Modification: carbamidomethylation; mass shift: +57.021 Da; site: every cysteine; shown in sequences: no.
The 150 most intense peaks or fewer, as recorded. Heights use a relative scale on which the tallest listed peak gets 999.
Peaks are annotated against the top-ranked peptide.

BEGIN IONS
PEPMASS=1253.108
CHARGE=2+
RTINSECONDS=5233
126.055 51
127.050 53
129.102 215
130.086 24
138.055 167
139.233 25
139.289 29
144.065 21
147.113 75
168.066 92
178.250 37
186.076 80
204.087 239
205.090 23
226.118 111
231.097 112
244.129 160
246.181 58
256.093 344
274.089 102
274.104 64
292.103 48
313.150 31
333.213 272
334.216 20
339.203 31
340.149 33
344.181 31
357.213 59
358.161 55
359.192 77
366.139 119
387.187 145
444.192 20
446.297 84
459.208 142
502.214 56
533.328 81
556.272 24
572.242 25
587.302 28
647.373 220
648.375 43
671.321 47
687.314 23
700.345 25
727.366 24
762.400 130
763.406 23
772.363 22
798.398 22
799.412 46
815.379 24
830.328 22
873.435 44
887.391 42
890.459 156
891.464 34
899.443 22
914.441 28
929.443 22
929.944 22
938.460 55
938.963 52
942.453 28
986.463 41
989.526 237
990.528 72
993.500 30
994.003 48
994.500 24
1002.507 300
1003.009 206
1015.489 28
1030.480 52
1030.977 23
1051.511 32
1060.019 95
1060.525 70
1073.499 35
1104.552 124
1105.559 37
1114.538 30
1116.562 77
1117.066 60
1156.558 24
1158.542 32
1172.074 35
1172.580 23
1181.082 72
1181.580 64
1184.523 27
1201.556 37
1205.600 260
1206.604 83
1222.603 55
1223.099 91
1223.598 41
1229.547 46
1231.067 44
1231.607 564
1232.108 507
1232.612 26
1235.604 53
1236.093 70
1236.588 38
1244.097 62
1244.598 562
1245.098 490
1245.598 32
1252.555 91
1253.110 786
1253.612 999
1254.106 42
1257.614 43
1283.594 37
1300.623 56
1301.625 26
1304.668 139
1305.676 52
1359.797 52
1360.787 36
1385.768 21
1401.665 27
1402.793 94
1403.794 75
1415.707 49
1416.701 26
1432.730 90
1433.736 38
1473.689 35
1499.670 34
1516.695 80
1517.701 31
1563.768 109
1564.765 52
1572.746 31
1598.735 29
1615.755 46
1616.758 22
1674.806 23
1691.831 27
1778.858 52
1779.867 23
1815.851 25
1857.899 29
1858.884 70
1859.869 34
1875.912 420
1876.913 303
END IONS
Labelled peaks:
y1: 147.113
y2: 246.181
y3: 333.213
y4: 446.297
y5: 533.328
y6: 647.373
y7: 762.400
y8: 890.459
y9: 989.526
y10: 1104.552
y11: 1205.600
y12: 1304.668
y13: 1432.730
y14: 1563.768
y15: 1691.831
y16: 1778.858
y17: 1875.912
y17(2+): 938.460
y18(2+): 1002.507
y19(2+): 1060.019
y20(2+): 1116.562
y21(2+): 1181.082
b2: 274.104
b3: 387.187
b4: 502.214
b6: 727.366
b8: 942.453
b9: 1073.499
b10: 1201.556
b11: 1300.623
b12: 1401.665
b13: 1516.695
b14: 1615.755
y1-H2O: 129.102
y1-NH3: 130.086
y8-NH3: 873.435
y13-NH3: 1415.707
y15-NH3: 1674.806
y17-H2O: 1857.899
y18-H2O(2+): 993.500
y18-NH3(2+): 994.003
y19-NH3(2+): 1051.511
y21-H2O(2+): 1172.074
b2-H2O: 256.093
b10-NH3: 1184.523
b11-NH3: 1283.594
b13-NH3: 1499.670
b14-NH3: 1598.735
a3: 359.192
prec-H2O(2+): 1244.097
prec-NH3(2+): 1244.598
prec(2+): 1253.110
internal DK: 244.129
internal PSQ: 313.150
internal EID-H2O: 340.149
internal IDK: 357.213
internal EID: 358.161
internal PSQM: 444.192
internal PSQMQV: 671.321
y3 isotope: 334.216
y6 isotope: 648.375
y7 isotope: 763.406
y8 isotope: 891.464
y17(2+) isotope: 938.963
y9 isotope: 990.528
y18-NH3(2+) isotope: 994.500
y18(2+) isotope: 1003.009
y19(2+) isotope: 1060.525
y10 isotope: 1105.559
y20(2+) isotope: 1117.066
y21-H2O(2+) isotope: 1172.580
y21(2+) isotope: 1181.580
y11 isotope: 1206.604
prec-NH3(2+) isotope: 1245.098
prec-NH3(2+) 2nd isotope: 1245.598
prec(2+) isotope: 1253.612
prec(2+) 2nd isotope: 1254.106
b11 isotope: 1301.625
y12 isotope: 1305.676
y13-NH3 isotope: 1416.701
y13 isotope: 1433.736
b13 isotope: 1517.701
y14 isotope: 1564.765
b14 isotope: 1616.758
y16 isotope: 1779.867
y17 isotope: 1876.913
Proposed peptide: (+43.01)-TEIDKPSQMQVTDVQDNSISVK [leaning]
Neutral mass: 2504.201 Da

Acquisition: The biological source of the sample is Homo sapiens. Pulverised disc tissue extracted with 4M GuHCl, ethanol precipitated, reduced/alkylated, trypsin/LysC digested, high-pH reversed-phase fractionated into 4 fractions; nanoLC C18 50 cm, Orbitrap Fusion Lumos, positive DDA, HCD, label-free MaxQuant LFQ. Sample details: material: intervertebral disc; extract: 4M guanidine hydrochloride extract, tryptic peptides; fraction: high pH reversed-phase fraction 2. Digestion enzyme: trypsin. Fragment spectra were generated by HCD and measured on Orbitrap Fusion Lumos.